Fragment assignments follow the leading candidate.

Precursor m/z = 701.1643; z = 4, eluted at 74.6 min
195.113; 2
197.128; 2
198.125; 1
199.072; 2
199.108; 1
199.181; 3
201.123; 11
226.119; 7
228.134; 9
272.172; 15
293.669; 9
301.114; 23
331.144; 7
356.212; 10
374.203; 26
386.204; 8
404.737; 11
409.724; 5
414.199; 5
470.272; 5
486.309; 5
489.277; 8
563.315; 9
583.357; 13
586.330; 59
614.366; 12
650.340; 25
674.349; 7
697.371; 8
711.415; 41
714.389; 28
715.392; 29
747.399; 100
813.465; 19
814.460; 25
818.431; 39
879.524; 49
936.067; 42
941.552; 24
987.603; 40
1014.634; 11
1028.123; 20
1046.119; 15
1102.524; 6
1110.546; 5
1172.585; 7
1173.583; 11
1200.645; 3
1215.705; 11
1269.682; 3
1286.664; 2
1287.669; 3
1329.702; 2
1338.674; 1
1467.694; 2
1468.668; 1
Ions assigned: {"563.315": "y5", "747.399": "y7 +PS", "374.203": "y7²⁺", "818.431": "y8 +A", "409.724": "y8²⁺", "1046.119": "y19²⁺", "470.272": "b4", "583.357": "b5 +L", "711.415": "b6 +Q", "356.212": "b6²⁺", "404.737": "b7²⁺ +P", "879.524": "b15²⁺", "936.067": "b16²⁺ +L", "1028.123": "b18²⁺ +LA", "198.125": "int(QP-CO)", "201.123": "int(SL)", "226.119": "int(QP)"}
Proposed peptide: LREALQPLLTQRLPQLLAPSSTSLR - strong, 90%
Mods: none; Theoretical neutral mass: 2800.6287 Da; Mass error: -0.2 ppm; Matched intensity: 48%; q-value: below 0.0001; Measured neutral mass: 2800.628 Da; Residues the ladder does not order: L1-A4, L8-Q15, P19-S20, S21-R25

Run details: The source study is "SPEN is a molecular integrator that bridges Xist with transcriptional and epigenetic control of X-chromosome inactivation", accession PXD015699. The material is from Mus musculus. Sample conditions: material: nuclear extract; extract: GFP-trap immunoprecipitate. The digestion used trypsin. Spectra were recorded on Q Exactive HF-X using HCD fragmentation.